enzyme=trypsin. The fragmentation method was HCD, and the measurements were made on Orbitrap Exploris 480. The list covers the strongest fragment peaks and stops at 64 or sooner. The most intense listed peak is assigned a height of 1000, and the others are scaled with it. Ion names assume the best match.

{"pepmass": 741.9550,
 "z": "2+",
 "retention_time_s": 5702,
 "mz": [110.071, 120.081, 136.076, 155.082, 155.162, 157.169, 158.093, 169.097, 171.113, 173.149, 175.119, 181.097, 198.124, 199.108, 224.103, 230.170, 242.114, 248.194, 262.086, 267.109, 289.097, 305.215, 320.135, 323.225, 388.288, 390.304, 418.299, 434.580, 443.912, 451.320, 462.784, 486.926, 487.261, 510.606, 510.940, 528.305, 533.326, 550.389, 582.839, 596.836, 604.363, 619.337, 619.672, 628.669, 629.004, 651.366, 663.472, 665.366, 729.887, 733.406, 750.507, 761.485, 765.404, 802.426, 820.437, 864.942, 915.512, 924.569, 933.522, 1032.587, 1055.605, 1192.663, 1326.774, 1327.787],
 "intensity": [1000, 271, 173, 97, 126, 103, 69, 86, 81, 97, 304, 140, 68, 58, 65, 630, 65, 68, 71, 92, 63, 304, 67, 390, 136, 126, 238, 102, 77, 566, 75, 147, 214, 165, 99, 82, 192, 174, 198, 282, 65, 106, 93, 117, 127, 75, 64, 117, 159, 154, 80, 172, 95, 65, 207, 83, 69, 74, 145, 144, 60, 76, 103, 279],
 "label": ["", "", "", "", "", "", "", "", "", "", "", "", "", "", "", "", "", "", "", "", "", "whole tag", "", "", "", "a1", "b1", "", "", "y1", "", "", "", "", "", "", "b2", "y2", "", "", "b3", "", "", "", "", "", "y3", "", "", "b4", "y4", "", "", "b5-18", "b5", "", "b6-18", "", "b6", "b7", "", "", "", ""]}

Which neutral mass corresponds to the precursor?
The value is 1481.895 Da, the product of (m/z − 1.00728) and 2.

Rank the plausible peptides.
[TMTpro]-LDAESLVK[TMTpro]
Estimated confidence: 0.99